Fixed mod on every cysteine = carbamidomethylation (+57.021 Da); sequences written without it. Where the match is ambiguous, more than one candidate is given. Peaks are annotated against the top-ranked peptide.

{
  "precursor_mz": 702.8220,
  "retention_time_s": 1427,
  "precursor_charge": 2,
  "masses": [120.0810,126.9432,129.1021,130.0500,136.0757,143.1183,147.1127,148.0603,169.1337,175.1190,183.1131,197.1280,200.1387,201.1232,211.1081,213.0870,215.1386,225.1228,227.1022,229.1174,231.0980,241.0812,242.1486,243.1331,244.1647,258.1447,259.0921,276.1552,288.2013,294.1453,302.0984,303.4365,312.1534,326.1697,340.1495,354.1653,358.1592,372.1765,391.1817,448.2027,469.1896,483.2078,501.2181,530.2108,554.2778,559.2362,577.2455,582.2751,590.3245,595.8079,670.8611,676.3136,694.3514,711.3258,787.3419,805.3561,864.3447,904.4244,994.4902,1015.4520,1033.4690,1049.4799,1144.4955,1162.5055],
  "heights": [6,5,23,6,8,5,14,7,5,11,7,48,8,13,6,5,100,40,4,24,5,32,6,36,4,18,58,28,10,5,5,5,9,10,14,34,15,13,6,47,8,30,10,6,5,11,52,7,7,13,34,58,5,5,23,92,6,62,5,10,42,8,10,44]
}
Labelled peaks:
ion	m/z
y1 +K	147.11
y2 +E	276.16
y3 +D	391.18
y4 +G	448.20
y5 +E	577.25
y6 +V	676.31
y7 +E	805.36
y8 +V	904.42
y9 +E	1033.47
y10 +E	1162.51
b2 +EL	243.13
b3 +E	372.18
b4 +E	501.22
y1-18	129.10
y2-18	258.14
y5-18	559.24
y7-18	787.34
y9-18	1015.45
y10-18	1144.50
b2-18	225.12
b3-18	354.17
b4-18	483.21
b5-18	582.28
a2	215.14
internal-EV-28	201.12
internal-EV-18	211.11
internal-EV	229.12
internal-EE-28	231.10
internal-EE-18	241.08
internal-EE	259.09
internal-EGD	302.10
internal-EEV-18	340.15
internal-EEV	358.16
Putative peptide: ELEEVEVEGDEK (almost certain, 99%)
Modifications: none
Molecular formula: C58H93N13O27
Monoisotopic mass: 1403.6304 Da
Precursor mass error: -0.7 ppm

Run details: Digestion enzyme: trypsin. The fragments were produced by HCD.